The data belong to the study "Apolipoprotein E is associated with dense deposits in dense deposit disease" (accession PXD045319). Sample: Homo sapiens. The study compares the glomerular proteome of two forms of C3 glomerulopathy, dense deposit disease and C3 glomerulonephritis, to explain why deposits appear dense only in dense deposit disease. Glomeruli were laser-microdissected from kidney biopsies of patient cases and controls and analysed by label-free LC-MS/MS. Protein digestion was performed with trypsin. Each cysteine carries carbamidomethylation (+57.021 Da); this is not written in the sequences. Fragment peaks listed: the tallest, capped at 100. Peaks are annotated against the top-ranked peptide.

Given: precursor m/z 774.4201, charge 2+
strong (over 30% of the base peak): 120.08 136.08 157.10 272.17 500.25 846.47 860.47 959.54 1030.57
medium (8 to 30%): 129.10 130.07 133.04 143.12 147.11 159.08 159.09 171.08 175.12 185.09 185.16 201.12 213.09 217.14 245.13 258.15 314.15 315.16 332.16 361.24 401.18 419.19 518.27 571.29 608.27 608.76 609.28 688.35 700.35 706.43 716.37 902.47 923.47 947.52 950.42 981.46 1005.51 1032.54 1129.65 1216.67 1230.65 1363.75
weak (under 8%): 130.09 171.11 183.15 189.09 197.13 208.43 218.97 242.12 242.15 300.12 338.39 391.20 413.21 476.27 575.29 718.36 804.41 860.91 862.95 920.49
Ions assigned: no ion series assigned
Possible sequences: not identified